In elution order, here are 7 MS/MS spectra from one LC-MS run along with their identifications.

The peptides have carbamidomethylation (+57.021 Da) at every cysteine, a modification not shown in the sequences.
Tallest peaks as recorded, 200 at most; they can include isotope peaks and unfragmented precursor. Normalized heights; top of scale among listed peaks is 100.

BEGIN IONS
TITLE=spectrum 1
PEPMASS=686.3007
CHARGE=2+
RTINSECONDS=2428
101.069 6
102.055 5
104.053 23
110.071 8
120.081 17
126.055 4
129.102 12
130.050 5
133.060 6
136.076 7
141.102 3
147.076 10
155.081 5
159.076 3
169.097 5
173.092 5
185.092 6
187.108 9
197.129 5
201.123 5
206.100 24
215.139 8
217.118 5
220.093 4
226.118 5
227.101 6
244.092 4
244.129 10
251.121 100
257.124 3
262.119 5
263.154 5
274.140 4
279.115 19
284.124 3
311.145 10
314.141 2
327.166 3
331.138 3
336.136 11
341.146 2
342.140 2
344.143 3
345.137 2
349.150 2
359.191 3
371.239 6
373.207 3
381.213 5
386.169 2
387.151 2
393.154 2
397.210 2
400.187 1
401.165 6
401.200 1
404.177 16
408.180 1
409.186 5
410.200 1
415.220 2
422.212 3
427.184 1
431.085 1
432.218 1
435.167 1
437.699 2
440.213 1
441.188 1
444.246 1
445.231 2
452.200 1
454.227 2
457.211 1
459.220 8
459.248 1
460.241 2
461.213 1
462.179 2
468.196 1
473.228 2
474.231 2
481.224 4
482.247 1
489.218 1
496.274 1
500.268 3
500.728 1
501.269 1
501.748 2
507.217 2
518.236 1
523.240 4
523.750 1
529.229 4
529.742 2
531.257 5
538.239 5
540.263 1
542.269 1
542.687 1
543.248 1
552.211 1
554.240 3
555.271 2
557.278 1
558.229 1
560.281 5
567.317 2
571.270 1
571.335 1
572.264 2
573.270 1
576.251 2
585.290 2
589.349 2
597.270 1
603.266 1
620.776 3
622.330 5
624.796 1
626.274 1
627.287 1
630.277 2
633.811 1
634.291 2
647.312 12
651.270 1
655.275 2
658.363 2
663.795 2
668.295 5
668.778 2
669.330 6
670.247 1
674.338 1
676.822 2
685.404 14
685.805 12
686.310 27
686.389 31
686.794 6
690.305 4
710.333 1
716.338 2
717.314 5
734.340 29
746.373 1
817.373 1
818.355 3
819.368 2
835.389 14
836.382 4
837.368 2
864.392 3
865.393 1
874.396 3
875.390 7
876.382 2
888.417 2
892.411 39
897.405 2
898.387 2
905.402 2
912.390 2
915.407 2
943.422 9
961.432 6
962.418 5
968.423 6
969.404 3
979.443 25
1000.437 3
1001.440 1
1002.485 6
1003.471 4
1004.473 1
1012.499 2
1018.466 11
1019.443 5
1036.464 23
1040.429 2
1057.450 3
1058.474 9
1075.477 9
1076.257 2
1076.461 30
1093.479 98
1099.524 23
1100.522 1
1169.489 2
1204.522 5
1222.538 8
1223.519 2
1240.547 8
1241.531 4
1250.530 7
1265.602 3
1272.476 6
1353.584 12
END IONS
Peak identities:
y1	133.06
y2	220.09
y4	404.18
y5	560.28
y6	647.31
y7	734.34
y8	835.39
y9	892.41
y10	979.44
y11	1036.46
y12	1093.48
y13	1240.55
y13(2+)	620.78
b2	279.12
b3	336.14
b4	393.15
b10	968.42
y4-18	386.17
y4-17	387.15
y5-18	542.27
y5-17	543.25
y6-17	630.28
y7-18	716.34
y7-17	717.31
y8-18	817.37
y8-17	818.36
y9-18	874.40
y9-17	875.39
y9-18(2+)	437.70
y10-18	961.43
y10-17	962.42
y10-18(2+)	481.22
y11-17	1019.44
y12-18	1075.48
y12-17	1076.46
y12-18(2+)	538.24
y13-17	1223.52
b5-18	462.18
a2	251.12
internal GT	159.08
internal PS	185.09
internal FGG	262.12
internal FGGS	349.15
internal TSSR	432.22
immonium M	104.05
immonium F	120.08
Rank 1: MFGGSGTSSRPSSN
ID confidence: 0.99

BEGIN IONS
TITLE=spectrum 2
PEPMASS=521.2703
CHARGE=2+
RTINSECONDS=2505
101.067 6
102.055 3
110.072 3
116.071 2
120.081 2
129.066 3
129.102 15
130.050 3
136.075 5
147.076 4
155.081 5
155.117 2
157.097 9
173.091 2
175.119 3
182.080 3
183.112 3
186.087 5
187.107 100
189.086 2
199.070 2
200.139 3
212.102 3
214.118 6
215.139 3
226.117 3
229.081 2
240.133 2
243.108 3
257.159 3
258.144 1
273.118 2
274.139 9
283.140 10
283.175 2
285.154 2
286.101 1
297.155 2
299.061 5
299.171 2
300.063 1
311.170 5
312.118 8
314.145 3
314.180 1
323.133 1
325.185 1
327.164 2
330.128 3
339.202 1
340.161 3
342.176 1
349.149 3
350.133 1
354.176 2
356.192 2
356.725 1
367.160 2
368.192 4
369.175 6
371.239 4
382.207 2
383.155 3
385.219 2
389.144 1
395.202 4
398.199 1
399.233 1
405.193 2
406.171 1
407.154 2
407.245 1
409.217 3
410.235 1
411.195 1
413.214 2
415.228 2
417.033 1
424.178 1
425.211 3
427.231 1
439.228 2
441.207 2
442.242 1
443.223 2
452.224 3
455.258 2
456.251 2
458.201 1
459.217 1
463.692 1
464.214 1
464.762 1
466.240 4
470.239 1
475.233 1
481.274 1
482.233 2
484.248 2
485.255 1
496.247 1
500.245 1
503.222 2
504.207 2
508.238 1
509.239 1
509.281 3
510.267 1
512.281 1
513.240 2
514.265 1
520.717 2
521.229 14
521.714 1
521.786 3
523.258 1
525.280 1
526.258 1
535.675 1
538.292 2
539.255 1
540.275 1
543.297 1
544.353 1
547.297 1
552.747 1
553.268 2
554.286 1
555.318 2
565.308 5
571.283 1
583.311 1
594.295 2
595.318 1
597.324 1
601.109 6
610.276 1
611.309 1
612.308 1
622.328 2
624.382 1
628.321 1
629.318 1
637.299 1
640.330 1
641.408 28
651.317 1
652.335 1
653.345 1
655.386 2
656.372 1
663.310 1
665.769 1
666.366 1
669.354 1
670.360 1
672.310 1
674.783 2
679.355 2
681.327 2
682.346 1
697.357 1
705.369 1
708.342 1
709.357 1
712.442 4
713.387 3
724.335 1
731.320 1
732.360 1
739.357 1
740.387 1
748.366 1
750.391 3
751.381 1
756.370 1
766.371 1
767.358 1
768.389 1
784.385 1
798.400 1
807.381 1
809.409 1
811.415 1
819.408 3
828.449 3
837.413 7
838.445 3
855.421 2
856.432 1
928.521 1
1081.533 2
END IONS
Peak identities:
y2	187.11
y3	274.14
y6	459.22
b2	157.10
b3	214.12
b4	285.15
b5	342.18
b6	413.21
b7	470.24
b10	697.36
b12	855.42
y4-18	327.16
y6-18	441.21
y7-18	554.29
y8-18	611.31
y9-18	682.35
b6-18	395.20
b7-18	452.22
b8-18	565.31
b9-18	622.33
b10-18	679.36
b11-18	750.39
b12-18	837.41
a2	129.10
a4	257.16
a5	314.18
a6	385.22
a7	442.24
internal GAG	186.09
internal GGAS	273.12
internal GAGL	299.17
y8-18+i	612.31
b12+i	856.43
Rank 1: GVGAGAGLGGASPA
ID confidence: 0.90

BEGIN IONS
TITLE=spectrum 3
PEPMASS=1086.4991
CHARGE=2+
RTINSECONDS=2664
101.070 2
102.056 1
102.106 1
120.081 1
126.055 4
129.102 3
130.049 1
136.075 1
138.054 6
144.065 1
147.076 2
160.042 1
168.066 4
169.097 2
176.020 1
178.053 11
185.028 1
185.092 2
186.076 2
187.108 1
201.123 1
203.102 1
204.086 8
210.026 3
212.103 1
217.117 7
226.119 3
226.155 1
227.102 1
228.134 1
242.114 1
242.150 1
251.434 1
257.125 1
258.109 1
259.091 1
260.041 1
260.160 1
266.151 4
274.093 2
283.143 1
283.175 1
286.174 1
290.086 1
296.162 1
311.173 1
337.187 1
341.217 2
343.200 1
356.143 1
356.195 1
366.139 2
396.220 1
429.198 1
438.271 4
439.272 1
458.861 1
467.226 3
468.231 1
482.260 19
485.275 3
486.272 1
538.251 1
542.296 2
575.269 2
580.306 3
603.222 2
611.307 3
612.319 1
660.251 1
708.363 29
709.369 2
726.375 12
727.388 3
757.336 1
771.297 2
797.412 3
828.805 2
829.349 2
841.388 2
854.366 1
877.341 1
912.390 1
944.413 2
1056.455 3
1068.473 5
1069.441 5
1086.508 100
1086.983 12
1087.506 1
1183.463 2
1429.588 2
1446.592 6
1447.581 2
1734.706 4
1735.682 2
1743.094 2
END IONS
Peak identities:
y1	147.08
y2	260.16
y4	485.28
y5	542.30
y7	726.38
y8	797.41
b5	575.27
b14	1446.59
y1-17	130.05
y2-18	242.15
y6-18	611.31
y7-18	708.36
b14-17	1429.59
a2	203.10
internal PSG	242.11
internal AAAP	311.17
internal PSGPQ	467.23
internal PSGPQL	580.31
immonium Q	101.07
immonium E	102.06
internal PSGPQ+i	468.23
y7-18+i	709.37
Rank 1: TETKDPSCGQEAAAPSGPQLQ
ID confidence: 0.85

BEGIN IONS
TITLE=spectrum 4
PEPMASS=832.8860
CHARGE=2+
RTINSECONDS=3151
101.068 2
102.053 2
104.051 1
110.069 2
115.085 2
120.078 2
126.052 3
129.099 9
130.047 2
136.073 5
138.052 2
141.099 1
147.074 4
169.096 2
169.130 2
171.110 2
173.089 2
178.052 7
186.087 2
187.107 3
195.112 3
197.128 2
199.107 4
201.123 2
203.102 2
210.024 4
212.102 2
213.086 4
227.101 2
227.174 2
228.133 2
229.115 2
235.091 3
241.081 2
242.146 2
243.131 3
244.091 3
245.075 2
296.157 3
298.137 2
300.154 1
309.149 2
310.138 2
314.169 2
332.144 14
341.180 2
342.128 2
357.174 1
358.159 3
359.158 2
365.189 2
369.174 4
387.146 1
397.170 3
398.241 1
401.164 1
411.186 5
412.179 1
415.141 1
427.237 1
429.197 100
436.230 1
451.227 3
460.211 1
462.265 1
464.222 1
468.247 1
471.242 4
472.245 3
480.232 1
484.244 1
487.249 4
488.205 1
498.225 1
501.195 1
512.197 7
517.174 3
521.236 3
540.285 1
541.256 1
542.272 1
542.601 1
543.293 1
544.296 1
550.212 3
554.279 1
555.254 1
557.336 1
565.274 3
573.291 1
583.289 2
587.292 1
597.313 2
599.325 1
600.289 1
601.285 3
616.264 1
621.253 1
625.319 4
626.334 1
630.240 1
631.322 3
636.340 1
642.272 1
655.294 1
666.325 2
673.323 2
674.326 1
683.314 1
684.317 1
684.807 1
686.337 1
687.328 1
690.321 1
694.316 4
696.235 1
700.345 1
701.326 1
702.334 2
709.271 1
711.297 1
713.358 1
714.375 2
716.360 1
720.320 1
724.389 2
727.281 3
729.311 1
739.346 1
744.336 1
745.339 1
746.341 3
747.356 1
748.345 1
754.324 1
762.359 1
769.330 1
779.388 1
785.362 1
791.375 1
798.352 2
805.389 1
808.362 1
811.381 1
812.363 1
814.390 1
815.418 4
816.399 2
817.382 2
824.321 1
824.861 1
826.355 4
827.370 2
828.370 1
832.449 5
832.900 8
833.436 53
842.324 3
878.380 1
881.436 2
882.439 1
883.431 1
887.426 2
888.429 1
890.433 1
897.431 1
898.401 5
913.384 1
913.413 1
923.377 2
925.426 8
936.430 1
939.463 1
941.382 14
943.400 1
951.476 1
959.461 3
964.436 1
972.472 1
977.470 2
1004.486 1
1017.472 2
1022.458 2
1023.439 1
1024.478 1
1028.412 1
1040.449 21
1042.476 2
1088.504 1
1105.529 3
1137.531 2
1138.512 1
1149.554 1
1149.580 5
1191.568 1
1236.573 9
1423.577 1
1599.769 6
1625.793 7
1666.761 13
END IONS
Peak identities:
y2	235.09
y3	332.14
y4	429.20
y6	625.32
y7	724.39
b2	213.09
b3	310.14
b4	397.17
b5	512.20
b9	941.38
b10	1040.45
b12	1236.57
y4-18	411.19
b9-18	923.38
a4	369.17
a9	913.38
internal PP	195.11
internal VP	197.13
internal PT	199.11
internal QV	228.13
internal PPT	296.16
Rank 1: DPPSDDSQVVPVPPTD
ID confidence: 0.99

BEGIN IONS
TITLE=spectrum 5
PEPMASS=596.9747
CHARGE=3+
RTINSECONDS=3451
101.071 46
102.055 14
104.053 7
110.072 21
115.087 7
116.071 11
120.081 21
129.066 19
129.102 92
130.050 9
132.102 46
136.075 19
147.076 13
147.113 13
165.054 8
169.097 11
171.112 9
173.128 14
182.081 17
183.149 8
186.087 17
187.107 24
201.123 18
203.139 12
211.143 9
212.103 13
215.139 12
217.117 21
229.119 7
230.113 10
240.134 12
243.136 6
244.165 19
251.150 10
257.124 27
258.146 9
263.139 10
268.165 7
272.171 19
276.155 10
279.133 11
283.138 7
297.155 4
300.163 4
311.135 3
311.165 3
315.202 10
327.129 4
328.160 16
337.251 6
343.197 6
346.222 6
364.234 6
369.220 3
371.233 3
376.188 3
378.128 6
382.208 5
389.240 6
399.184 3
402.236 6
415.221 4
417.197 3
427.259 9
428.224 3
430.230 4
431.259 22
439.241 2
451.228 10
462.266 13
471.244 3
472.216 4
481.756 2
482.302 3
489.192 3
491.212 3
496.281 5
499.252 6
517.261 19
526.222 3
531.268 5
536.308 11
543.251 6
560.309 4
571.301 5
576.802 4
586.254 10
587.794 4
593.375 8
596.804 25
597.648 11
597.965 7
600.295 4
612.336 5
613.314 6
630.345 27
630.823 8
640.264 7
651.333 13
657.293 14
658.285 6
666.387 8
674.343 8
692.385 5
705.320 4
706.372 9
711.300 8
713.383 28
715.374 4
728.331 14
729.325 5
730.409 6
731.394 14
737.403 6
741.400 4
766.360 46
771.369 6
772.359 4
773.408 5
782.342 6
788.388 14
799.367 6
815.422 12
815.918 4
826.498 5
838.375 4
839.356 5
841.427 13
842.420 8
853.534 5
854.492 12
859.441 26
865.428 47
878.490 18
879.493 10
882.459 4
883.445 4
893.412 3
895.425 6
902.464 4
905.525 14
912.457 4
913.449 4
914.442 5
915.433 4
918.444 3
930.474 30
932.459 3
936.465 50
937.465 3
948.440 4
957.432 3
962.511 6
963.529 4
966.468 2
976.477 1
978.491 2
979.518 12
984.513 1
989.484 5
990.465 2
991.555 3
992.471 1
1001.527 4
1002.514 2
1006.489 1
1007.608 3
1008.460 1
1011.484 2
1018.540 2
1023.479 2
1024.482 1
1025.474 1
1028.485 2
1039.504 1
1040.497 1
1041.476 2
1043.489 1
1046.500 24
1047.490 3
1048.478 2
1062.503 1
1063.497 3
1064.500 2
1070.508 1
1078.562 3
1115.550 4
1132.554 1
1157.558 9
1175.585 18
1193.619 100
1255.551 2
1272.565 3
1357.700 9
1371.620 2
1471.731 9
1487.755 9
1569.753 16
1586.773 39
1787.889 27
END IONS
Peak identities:
y1	132.10
y2	203.14
y6	674.34
y7	788.39
b3	315.20
b4	402.24
b5	517.26
b6	630.35
b7	731.39
b8	859.44
b8(2+)	430.23
b9	930.47
b10	1001.53
b13	1357.70
b14	1471.73
b15	1586.77
y7-17	771.37
y9-18	912.46
y10-18	1040.50
b5-18	499.25
b6-18	612.34
b6-17	613.31
b7-18	713.38
b8-18	841.43
b8-17	842.42
b15-17	1569.75
internal AAN	257.12
internal LTQ	343.20
internal VSDL	415.22
internal SDLT	417.20
internal ANKN	428.22
internal KNND	472.22
immonium Q	101.07
Rank 1: SKVSDLTQAANKNNDAL
ID confidence: 0.95

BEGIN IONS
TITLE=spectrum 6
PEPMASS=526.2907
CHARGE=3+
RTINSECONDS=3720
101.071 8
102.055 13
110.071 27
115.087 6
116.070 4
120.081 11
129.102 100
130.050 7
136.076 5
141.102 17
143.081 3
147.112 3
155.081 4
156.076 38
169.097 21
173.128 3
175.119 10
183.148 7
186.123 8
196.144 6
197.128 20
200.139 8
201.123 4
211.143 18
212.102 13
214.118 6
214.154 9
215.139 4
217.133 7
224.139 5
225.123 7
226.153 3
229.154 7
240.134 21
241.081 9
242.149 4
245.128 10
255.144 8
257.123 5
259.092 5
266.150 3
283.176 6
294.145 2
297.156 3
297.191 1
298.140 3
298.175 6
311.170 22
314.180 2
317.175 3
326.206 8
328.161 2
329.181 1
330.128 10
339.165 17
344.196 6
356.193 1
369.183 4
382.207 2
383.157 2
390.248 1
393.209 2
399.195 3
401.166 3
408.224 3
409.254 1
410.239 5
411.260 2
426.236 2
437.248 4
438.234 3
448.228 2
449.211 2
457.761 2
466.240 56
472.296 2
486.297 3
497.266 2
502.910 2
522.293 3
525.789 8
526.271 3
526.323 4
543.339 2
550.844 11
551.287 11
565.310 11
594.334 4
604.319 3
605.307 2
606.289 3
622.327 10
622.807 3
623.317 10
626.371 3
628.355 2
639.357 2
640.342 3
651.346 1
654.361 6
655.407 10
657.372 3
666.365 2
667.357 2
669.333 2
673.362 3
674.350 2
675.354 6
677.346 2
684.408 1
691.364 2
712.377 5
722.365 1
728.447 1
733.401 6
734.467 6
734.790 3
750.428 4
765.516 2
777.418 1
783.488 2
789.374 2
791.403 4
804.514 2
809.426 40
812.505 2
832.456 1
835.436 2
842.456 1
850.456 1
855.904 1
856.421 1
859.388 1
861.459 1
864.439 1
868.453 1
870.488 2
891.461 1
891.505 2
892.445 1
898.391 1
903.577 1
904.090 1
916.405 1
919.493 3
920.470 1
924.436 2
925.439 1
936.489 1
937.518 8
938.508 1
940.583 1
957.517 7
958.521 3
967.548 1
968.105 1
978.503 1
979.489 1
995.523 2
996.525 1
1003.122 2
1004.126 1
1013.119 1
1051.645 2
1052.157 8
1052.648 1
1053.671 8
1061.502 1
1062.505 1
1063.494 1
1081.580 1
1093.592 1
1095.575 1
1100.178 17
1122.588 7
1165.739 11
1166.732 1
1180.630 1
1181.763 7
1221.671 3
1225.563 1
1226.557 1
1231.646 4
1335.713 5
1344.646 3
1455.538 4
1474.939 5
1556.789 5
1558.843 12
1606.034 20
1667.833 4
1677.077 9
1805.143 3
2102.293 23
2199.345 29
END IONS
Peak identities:
y1	156.08
y2	255.14
y3	369.18
y4	466.24
y5	565.31
y6	712.38
y7	809.43
y8	937.52
y10	1122.59
y11	1221.67
y12	1335.71
b2	242.15
b3	356.19
b6	640.34
y4-18	448.23
y4-17	449.21
b2-18	224.14
b2-17	225.12
b3-17	339.17
b4-18	437.25
b4-17	438.23
b5-18	551.29
b6-18	622.33
b6-17	623.32
b7-18	750.43
b9-17	995.52
a1	101.07
a2	214.15
internal AKP	297.19
internal VPN	311.17
internal NAK	314.18
internal NVN	328.16
internal PFV	344.20
internal NVNA	399.20
internal VPNV	410.24
internal PFVPNV	654.36
immonium H	110.07
immonium F	120.08
b9-17+i	996.53
Rank 1: QLNVNAKPFVPNVH
ID confidence: 0.99

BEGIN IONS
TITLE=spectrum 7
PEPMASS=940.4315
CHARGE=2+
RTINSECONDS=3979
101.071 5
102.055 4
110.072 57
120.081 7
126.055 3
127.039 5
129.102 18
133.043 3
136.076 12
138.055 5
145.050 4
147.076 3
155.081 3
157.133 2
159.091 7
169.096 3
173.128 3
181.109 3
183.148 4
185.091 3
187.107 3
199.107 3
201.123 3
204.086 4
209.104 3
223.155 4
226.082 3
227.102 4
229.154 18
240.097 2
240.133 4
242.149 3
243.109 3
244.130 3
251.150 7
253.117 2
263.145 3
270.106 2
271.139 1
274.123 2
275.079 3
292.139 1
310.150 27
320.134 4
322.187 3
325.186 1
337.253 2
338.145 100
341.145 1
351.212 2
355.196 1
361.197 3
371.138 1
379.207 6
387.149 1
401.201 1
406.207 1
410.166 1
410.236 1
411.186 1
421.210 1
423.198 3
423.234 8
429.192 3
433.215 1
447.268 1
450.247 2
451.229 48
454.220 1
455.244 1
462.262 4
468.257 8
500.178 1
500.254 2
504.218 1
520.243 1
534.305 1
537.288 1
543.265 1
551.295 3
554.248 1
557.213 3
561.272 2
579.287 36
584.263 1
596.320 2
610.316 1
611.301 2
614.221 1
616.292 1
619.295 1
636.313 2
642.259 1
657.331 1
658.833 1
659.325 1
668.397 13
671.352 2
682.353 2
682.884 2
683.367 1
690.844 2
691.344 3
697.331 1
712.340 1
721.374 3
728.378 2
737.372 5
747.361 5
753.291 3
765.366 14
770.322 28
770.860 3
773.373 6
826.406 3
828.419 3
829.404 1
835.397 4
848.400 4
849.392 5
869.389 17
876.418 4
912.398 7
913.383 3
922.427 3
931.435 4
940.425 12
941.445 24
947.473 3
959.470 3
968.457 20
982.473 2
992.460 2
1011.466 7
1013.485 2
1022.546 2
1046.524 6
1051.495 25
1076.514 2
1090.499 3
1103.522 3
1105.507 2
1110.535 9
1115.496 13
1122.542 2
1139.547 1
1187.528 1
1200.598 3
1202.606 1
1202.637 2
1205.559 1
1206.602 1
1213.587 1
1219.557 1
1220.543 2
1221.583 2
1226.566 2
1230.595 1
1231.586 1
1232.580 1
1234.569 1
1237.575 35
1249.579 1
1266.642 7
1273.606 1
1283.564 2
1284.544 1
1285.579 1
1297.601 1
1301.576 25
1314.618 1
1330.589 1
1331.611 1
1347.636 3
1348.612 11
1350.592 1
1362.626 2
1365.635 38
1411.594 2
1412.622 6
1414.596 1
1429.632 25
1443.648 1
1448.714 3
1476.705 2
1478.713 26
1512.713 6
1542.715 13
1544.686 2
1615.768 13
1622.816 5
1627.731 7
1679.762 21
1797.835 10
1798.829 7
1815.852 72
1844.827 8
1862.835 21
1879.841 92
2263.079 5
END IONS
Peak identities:
y2	253.12
y4	500.18
y5	614.22
y6	770.32
y7	869.39
y8	968.46
y9	1115.50
y10	1301.58
y11	1429.63
y12	1542.72
y13	1679.76
b3	338.15
b4	451.23
b5	579.29
b6	765.37
b7	912.40
b8	1011.47
b9	1110.54
b10	1266.64
b11(2+)	690.84
b12(2+)	770.86
b13	1627.73
y6-17	753.29
y9-64	1051.50
y10-64	1237.58
y10-18	1283.56
y10-17	1284.54
y11-64	1365.64
y12-64	1478.71
y13-64	1615.77
b3-18	320.13
b4-18	433.22
b5-18	561.27
b6-18	747.36
b7-64	848.40
b8-64	947.47
b10-64	1202.64
b12-64	1476.71
a1	102.06
a3	310.15
a4	423.23
a5	551.30
a6	737.37
parent-18(2+)	931.44
parent(2+)	940.43
parent	1879.84
internal AH-28	181.11
internal AH	209.10
internal HL-28	223.16
internal LQ	242.15
internal HL	251.15
internal NC	275.08
internal AHL	322.19
internal HLQ	379.21
internal AHLQ	450.25
immonium Q	101.07
immonium H	110.07
immonium F	120.08
immonium C(cam)	133.04
immonium W	159.09
Rank 1: (+42.01)-SAHLQWM(+15.99)VVRNCSSF
ID confidence: 0.99

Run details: Derived from Mus musculus. The analysis was done without digesting the sample with a protease. Data were collected on Q Exactive.